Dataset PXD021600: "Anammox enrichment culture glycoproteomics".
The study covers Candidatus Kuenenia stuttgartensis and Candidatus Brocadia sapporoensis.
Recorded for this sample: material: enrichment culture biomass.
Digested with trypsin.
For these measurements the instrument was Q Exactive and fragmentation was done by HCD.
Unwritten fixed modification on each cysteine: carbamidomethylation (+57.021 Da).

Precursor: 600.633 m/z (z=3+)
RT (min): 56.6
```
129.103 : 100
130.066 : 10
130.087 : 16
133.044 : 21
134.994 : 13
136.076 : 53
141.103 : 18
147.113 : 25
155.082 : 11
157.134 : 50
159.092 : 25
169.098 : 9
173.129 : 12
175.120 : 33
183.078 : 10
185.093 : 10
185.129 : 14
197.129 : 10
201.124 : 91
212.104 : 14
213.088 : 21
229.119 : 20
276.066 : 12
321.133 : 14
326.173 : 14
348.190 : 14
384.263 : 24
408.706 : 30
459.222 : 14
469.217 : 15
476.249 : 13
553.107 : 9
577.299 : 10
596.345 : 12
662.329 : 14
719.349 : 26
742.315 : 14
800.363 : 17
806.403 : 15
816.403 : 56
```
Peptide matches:
* ALKAPDLCDPGWQNSK [firm, 99%]
Protein: Monoheme cytochrome (petJ, A0A6G7GXG7); Position in protein: 63-78; Organism: Kuenenia stuttgartiensis
Fragment ions:
```
129.103 : 100 (y(1)-H2O)
130.066 : 10 (n/a)
130.087 : 16 (y(1)-NH3)
133.044 : 21 (immonium C(cam))
134.994 : 13 (n/a)
136.076 : 53 (n/a)
141.103 : 18 (n/a)
147.113 : 25 (y(1))
155.082 : 11 (n/a)
157.134 : 50 (a(2))
159.092 : 25 (immonium W)
169.098 : 9 (n/a)
173.129 : 12 (n/a)
175.120 : 33 (n/a)
183.078 : 10 (n/a)
185.093 : 10 (n/a)
185.129 : 14 (b(2))
197.129 : 10 (n/a)
201.124 : 91 (n/a)
212.104 : 14 (n/a)
213.088 : 21 (n/a)
229.119 : 20 (n/a)
276.066 : 12 (n/a)
321.133 : 14 (n/a)
326.173 : 14 (internal-PDL)
348.190 : 14 (y(3))
384.263 : 24 (b(4))
408.706 : 30 (y(7)++)
459.222 : 14 (y(4)-NH3)
469.217 : 15 (n/a)
476.249 : 13 (y(4))
553.107 : 9 (n/a)
577.299 : 10 (n/a)
596.345 : 12 (b(6))
662.329 : 14 (y(5))
719.349 : 26 (y(6))
742.315 : 14 (n/a)
800.363 : 17 (n/a)
806.403 : 15 (n/a)
816.403 : 56 (y(7))
```